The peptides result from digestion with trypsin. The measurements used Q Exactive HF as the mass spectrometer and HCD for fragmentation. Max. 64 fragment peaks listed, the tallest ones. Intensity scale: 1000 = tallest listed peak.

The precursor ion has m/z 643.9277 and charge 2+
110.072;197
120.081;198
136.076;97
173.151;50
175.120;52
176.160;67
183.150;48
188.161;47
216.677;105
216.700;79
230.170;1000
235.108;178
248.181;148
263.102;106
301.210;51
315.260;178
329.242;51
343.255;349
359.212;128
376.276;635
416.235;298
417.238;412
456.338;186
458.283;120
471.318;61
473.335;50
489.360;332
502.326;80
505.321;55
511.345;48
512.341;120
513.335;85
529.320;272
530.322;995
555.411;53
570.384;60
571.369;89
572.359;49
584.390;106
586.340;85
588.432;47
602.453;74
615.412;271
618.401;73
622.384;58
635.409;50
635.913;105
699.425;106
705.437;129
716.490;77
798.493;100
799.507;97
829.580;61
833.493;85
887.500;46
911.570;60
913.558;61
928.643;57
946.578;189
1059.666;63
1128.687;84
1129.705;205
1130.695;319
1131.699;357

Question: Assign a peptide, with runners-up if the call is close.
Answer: (tmt)-EVLQVLK(tmt) (prob. 0.99)

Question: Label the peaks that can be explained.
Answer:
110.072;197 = none
120.081;198 = none
136.076;97 = none
173.151;50 = none
175.120;52 = none
176.160;67 = none
183.150;48 = none
188.161;47 = none
216.677;105 = none
216.700;79 = none
230.170;1000 = cleaved tag
235.108;178 = none
248.181;148 = none
263.102;106 = none
301.210;51 = none
315.260;178 = none
329.242;51 = none
343.255;349 = none
359.212;128 = b1
376.276;635 = y1
416.235;298 = none
417.238;412 = none
456.338;186 = none
458.283;120 = b2
471.318;61 = none
473.335;50 = none
489.360;332 = y2
502.326;80 = none
505.321;55 = none
511.345;48 = none
512.341;120 = none
513.335;85 = none
529.320;272 = none
530.322;995 = none
555.411;53 = none
570.384;60 = none
571.369;89 = b3
572.359;49 = none
584.390;106 = none
586.340;85 = none
588.432;47 = y3
602.453;74 = none
615.412;271 = none
618.401;73 = none
622.384;58 = none
635.409;50 = precursor-NH3(2+)
635.913;105 = none
699.425;106 = b4
705.437;129 = none
716.490;77 = y4
798.493;100 = b5
799.507;97 = none
829.580;61 = y5
833.493;85 = none
887.500;46 = none
911.570;60 = b6
913.558;61 = none
928.643;57 = y6
946.578;189 = none
1059.666;63 = none
1128.687;84 = none
1129.705;205 = none
1130.695;319 = none
1131.699;357 = none

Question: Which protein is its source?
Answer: m-AAA protease-interacting protein 1, mitochondrial (Maip1, Q6AY04), residues 174 to 180.

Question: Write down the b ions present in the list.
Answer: b1, b2, b3, b4, b5 and b6.

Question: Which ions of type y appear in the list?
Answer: y1, y2, y3, y4, y5 and y6.